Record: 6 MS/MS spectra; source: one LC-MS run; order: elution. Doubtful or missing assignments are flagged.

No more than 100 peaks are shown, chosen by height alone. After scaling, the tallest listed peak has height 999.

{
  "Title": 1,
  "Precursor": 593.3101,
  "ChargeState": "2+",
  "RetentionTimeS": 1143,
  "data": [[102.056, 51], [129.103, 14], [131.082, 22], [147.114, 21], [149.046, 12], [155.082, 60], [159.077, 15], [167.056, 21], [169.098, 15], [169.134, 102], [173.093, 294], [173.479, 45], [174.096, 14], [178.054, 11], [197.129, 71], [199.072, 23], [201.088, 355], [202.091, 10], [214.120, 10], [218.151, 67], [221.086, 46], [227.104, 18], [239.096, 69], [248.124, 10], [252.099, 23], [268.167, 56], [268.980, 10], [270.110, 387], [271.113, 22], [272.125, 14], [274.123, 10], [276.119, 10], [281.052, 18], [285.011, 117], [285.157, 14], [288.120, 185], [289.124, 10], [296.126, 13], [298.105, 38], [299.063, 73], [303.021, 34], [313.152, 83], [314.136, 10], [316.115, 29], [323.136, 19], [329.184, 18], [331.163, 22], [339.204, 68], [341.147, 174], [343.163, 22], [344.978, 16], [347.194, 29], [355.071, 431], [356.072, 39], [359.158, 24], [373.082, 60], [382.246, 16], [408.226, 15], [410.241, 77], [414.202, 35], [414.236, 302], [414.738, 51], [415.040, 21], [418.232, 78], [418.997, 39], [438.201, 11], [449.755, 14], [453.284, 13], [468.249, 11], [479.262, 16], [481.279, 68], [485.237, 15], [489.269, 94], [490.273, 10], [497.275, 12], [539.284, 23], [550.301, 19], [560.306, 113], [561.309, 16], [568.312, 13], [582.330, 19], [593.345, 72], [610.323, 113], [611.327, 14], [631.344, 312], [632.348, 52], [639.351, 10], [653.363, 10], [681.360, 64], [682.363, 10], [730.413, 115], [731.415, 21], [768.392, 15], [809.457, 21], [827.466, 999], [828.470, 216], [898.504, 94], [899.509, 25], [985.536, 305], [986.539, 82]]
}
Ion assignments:
- y1, 147.114
- y2, 218.151
- y3, 347.194
- y4, 418.232
- y5, 489.269
- y6, 560.306
- y7, 631.344
- y8, 730.413
- y9, 827.466
- y9++, 414.236
- y10, 898.504
- y10++, 449.755
- y11, 985.536
- b2, 201.088
- b3, 288.120
- b4, 359.158
- b9, 768.392
- y1-H2O, 129.103
- y3-H2O, 329.184
- y9-H2O, 809.457
- b3-H2O, 270.110
- b4-H2O, 341.147
- b5-H2O, 438.201
- a2, 173.093
- a4, 331.163
- SA-CO internal, 131.082
- SA internal, 159.077
- AP internal, 169.098
- PV-CO internal, 169.134
- PV internal, 197.129
- AAA internal, 214.120
- APV internal, 268.167
- AAE internal, 272.125
- AAAA internal, 285.157
- APVA internal, 339.204
- AAAE internal, 343.163
- PVAAA internal, 410.241
- PVAAAA internal, 481.279
- immonium E, 102.056
- a2 M+1, 174.096
- b2 M+1, 202.091
- b3-H2O M+1, 271.113
- b3 M+1, 289.124
- y9++ M+1, 414.738
- y5 M+1, 490.273
- y6 M+1, 561.309
- y7 M+1, 632.348
- y8 M+1, 731.415
- y9 M+1, 828.470
- y10 M+1, 899.509
- y11 M+1, 986.539
Peptide: AESAPVAAAAEAK - 0.99

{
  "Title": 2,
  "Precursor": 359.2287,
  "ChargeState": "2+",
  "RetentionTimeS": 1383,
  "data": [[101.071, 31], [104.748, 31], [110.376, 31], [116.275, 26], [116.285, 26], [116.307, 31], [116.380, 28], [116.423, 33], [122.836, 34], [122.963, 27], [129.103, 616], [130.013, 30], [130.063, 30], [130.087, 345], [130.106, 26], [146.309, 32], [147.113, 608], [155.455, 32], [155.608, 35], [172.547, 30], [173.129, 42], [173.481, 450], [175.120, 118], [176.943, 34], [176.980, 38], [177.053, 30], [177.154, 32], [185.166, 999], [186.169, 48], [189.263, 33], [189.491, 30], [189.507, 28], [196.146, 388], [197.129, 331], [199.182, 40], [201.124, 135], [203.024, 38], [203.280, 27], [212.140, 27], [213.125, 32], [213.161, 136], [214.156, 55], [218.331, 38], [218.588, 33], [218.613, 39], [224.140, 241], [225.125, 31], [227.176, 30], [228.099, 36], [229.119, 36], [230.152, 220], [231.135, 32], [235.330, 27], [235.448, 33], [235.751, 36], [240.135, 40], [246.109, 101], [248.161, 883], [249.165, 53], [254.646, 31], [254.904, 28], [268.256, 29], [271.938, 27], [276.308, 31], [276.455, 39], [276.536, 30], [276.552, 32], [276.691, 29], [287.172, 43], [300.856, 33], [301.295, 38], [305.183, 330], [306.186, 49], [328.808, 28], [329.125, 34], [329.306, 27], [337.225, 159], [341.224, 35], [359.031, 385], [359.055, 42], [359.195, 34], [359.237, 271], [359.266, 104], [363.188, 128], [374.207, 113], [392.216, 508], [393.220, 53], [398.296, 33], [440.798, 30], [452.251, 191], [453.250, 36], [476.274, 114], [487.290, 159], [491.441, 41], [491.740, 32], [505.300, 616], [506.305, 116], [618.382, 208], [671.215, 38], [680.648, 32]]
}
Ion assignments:
- y1, 147.113
- y2, 248.161
- y3, 305.183
- y4, 392.216
- y5, 505.300
- y6, 618.382
- b2, 213.161
- y1-H2O, 129.103
- y1-NH3, 130.087
- y2-H2O, 230.152
- y2-NH3, 231.135
- y3-H2O, 287.172
- y4-H2O, 374.207
- y5-H2O, 487.290
- a2, 185.166
- LS-CO internal, 173.129
- IL-CO internal, 199.182
- LS internal, 201.124
- IL internal, 227.176
- SGT-H2O internal, 228.099
- SGT internal, 246.109
- LSGT internal, 359.195
- a2 M+1, 186.169
- y2 M+1, 249.165
- y3 M+1, 306.186
- y4 M+1, 393.220
- y5 M+1, 506.305
Peptide: VILSGTK - 0.99

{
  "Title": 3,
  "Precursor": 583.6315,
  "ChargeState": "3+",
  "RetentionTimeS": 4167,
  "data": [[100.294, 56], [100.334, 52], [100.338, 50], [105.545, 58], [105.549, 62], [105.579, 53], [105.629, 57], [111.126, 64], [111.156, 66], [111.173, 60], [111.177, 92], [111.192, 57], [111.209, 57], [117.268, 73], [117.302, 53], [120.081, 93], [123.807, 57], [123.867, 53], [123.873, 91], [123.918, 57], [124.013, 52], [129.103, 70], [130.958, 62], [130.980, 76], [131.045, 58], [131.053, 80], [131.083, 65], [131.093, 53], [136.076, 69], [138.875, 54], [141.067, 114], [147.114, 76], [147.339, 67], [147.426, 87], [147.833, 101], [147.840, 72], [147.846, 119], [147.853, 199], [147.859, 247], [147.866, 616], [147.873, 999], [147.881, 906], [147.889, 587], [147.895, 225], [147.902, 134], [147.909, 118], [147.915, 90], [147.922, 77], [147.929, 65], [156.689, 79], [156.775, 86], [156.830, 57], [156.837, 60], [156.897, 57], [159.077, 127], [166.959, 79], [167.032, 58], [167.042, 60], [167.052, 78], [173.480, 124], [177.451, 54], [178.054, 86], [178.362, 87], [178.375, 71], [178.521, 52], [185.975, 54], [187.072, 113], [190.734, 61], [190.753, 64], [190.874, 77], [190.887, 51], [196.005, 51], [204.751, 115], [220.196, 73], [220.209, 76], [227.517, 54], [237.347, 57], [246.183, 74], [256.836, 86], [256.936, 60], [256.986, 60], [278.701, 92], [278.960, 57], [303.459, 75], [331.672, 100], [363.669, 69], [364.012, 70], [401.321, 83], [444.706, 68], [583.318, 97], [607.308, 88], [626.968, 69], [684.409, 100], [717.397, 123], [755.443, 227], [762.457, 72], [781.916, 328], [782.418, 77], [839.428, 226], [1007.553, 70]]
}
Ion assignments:
- y1, 147.114
- y2, 246.183
- y12++, 717.397
- y13++, 781.916
- y14++, 839.428
- b2, 187.072
- y1-H2O, 129.103
- a2, 159.077
- immonium Y, 136.076
- y13++ M+1, 782.418
Peptide: ADEANLRQEIAYEVK - 0.90

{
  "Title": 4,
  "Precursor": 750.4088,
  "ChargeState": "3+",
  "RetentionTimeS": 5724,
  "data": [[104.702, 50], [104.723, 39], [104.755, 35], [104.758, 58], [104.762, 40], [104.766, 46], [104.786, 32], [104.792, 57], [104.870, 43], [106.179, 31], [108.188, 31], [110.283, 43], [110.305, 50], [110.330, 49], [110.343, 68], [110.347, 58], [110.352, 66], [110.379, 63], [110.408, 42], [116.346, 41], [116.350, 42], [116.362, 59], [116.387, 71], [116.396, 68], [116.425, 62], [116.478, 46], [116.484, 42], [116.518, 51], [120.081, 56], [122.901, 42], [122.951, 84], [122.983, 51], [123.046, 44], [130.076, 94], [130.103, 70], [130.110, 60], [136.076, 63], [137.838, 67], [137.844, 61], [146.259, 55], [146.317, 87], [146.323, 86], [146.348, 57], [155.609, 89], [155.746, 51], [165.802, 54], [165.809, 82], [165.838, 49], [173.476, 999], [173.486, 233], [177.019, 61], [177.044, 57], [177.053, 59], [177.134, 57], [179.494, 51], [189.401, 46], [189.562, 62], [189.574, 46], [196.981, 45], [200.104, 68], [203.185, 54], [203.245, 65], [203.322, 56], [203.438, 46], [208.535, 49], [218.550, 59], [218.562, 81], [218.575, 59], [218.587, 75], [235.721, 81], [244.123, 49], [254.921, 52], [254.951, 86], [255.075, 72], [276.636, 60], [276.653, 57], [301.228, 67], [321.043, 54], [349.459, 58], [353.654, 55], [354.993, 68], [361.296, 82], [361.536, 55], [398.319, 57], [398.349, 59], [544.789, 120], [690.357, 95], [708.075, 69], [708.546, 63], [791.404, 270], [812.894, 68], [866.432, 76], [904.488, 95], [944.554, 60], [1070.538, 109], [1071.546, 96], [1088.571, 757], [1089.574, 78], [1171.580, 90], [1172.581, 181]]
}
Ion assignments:
- y7, 690.357
- y8, 791.404
- y9, 904.488
- y11, 1088.571
- y11++, 544.789
- b2, 200.104
- immonium Y, 136.076
- y11 M+1, 1089.574
Peptide: AQLTVATSYLLPSITGQGSSVR - 0.60

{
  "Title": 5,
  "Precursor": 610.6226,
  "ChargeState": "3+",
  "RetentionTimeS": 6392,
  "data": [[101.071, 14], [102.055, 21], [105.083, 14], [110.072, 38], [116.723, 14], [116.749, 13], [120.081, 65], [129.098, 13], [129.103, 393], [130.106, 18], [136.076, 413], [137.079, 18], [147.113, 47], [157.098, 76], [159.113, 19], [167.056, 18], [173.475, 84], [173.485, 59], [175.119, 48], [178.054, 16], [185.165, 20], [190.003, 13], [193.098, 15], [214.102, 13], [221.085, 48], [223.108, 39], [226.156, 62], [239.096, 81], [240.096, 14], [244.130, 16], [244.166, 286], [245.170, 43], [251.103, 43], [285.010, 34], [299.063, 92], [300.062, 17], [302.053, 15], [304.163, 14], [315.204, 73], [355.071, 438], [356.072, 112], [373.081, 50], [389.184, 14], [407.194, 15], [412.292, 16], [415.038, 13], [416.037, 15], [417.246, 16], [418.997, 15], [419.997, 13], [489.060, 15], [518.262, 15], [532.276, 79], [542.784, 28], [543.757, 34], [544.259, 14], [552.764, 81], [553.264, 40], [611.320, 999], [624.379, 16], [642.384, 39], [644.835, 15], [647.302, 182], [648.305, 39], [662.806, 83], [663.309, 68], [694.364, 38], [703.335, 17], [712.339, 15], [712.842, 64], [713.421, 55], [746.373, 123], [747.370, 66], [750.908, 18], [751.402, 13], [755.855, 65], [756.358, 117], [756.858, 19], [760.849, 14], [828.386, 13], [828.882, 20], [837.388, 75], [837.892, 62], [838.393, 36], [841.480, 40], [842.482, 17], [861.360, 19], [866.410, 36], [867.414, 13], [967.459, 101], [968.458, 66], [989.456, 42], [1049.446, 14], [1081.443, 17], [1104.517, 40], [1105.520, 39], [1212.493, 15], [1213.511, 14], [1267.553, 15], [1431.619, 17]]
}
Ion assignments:
- y1, 147.113
- y2, 244.166
- y3, 315.204
- y8, 866.410
- y9, 967.459
- y10, 1104.517
- y10++, 552.764
- y12++, 662.806
- y13++, 712.339
- y14++, 755.855
- y15++, 837.388
- b2, 157.098
- b4, 407.194
- y2-H2O, 226.156
- y10-H2O++, 543.757
- y13-H2O++, 703.335
- y15-H2O++, 828.386
- y15-NH3++, 828.882
- b4-H2O, 389.184
- a2, 129.103
- YS-CO internal, 223.108
- SVG internal, 244.130
- YS internal, 251.103
- immonium H, 110.072
- immonium F, 120.081
- immonium Y, 136.076
- a2 M+1, 130.106
- immonium Y M+1, 137.079
- y2 M+1, 245.170
- y10-H2O++ M+1, 544.259
- y10++ M+1, 553.264
- y12++ M+1, 663.309
- y14++ M+1, 756.358
- y14++ M+2, 756.858
- y15++ M+1, 837.892
- y15++ M+2, 838.393
- y8 M+1, 867.414
- y9 M+1, 968.458
- y10 M+1, 1105.520
Peptide: GVYSVGYHTDMSAFAPK - 0.99

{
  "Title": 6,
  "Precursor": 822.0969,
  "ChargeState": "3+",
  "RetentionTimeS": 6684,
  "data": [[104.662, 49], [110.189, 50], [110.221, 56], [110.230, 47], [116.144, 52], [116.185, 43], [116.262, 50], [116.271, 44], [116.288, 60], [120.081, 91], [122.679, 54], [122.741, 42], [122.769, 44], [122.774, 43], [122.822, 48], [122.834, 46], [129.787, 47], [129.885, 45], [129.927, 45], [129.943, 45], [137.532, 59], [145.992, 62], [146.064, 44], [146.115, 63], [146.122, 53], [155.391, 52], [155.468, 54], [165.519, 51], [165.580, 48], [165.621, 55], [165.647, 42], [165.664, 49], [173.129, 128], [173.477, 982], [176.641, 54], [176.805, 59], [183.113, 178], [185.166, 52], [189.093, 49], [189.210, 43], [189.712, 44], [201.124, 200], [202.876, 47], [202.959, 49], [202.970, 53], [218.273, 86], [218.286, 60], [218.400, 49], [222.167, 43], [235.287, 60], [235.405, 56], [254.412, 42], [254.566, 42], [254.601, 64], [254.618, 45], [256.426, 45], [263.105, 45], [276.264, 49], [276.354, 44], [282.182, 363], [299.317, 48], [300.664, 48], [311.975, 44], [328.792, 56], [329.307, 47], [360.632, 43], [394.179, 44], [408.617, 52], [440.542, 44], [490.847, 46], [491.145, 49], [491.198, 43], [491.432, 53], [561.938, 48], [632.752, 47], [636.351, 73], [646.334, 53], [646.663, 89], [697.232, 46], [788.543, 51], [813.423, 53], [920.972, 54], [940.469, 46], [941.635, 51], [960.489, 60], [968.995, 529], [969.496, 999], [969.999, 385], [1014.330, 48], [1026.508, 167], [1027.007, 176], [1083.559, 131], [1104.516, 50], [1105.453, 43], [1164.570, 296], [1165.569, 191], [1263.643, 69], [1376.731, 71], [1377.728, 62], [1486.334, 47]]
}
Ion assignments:
- y5, 636.351
- y10, 1164.570
- y11, 1263.643
- y12, 1376.731
- y18++, 968.995
- y19++, 1026.508
- b2, 201.124
- y8-H2O, 960.489
- b2-H2O, 183.113
- b3-H2O, 282.182
- a2, 173.129
- immonium F, 120.081
- y18++ M+1, 969.496
- y18++ M+2, 969.999
- y19++ M+1, 1027.007
- y10 M+1, 1165.569
- y12 M+1, 1377.728
Peptide: VTVLDPGGTTFLVGEQVDKGEFR - 0.90

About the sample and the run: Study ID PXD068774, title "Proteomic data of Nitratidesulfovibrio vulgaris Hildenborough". Origin (species): Nitratidesulfovibrio vulgaris str. Hildenborough. Recorded for this sample: strain: Hildenborough DSM 644; material: whole cell pellet; treatment: no sulfamethoxazole; dose: 0 µM; medium: hydrogen, acetate, sulfate; time: day 31, late stationary phase; extract: tryptic digest of crude extract. Digested with trypsin. Instrument used: Orbitrap Fusion. Fragmentation used: HCD.